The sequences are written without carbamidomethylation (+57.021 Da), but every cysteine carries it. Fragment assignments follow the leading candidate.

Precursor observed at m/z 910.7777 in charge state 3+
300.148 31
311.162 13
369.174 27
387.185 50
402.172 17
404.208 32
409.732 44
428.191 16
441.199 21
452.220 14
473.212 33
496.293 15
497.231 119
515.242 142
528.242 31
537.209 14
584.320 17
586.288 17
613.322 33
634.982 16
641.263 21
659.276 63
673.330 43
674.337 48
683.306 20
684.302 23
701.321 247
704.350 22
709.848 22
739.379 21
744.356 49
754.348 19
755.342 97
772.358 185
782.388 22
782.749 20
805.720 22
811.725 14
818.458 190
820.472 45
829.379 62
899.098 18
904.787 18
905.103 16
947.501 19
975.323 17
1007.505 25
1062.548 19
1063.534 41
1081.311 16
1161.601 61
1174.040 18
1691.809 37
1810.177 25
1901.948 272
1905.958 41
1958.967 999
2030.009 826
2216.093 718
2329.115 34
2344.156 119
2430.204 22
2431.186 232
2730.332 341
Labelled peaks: 496.293 is y(4), 818.458 is y(7) +PPQ, 409.732 is y(7)++, 947.501 is y(8) +E, 1161.601 is y(10) +VD, 709.848 is y(12)++ +QE, 1691.809 is y(14) +CL, 1901.948 is y(16) +PL, 1958.967 is y(17) +G, 2030.009 is y(18) +A, 2216.093 is y(19) +W, 2344.156 is y(20) +Q, 2431.186 is y(21) +S, 387.185 is b(4), 515.242 is b(5) +Q, 701.321 is b(6) +W, 772.358 is b(7) +A, 829.379 is b(8) +G, 369.174 is b(4)-H2O, 497.231 is b(5)-H2O, 683.306 is b(6)-H2O, 684.302 is b(6)-NH3, 754.348 is b(7)-H2O, 755.342 is b(7)-NH3, 673.330 is a(6), 904.787 is prec-H2O+++, 905.103 is prec-NH3+++, 2730.332 is prec, 428.191 is int GPLC, 441.199 is int VDEP, 473.212 is int SQWA
Candidates:
  ADISQWAGPLCLQEVDEPPQHALR, probability 0.99
Elemental formula: C119H184N34O38S
Precursor mass error: -4.3 ppm
Bonds covered: 12 of 23
Protein's organism: Mus musculus
Observed mass: 2729.311 Da
Cleavage: one end was not made by the enzyme
Order not fixed by the main ion series: A1-I3, P9-L10, C11-L12, Q13-E14, V15-D16, P18-Q20, H21-R24

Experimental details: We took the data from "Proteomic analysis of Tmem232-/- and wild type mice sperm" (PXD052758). Species of origin: Mus musculus. Conditions of this sample: material: sperm from caudal epididymis; time: 8 weeks old; multiplexed genotypes: Tmem232 knockout and wild type. Digestion of the proteins employed trypsin. The measurements were made on timsTOF Pro. Where isotope peaks gave a fragment's charge, it was converted to its singly charged m/z.